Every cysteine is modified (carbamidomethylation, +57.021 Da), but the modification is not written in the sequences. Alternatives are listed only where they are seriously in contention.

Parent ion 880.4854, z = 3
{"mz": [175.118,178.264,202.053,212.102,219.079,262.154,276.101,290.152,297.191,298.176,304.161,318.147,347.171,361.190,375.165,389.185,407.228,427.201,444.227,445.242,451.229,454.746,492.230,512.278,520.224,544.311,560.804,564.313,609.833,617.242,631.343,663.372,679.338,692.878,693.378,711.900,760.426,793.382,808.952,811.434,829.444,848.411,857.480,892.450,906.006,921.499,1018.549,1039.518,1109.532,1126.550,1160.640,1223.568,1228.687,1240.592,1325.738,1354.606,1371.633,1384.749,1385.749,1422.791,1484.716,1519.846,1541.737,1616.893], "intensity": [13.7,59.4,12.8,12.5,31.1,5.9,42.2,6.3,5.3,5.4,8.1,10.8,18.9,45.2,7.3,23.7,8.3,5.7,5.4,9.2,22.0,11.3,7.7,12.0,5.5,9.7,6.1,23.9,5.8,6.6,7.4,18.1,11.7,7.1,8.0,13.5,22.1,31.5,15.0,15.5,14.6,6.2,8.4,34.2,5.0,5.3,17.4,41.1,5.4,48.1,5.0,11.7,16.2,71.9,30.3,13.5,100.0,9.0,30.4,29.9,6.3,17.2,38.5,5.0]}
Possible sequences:
1) TPVFVSPTPPPPPPPLPSALSTSSLR | 99%
Mass error: -1.0 ppm; Explained intensity: 24%; Backbone bonds with an ion: 14 of 25; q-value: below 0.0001; Source protein: Wiskott-Aldrich syndrome protein family member (WASF1, A0A096NQI7); Order not shown by the fragments: T1-V3, P7-T8, P15-L16, S18-L25
Assignments:
y1	175.118
b3	298.176
b4	445.242
b5	544.311
b6	631.343
y13++	663.372
y14++	711.900
y15++	760.426
y16++	808.952
b8-H2O	811.434
b8	829.444
y17++	857.480
y18++	906.006
y9	921.499
y10	1018.549
y12	1228.687
y13	1325.738
y14	1422.791
y15	1519.846
y16	1616.893

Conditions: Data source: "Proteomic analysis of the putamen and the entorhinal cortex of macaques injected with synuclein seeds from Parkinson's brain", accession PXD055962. The sample: organism: Papio (baboon). Cleaved with trypsin. Spectra from Orbitrap Fusion Lumos, fragmentation method HCD.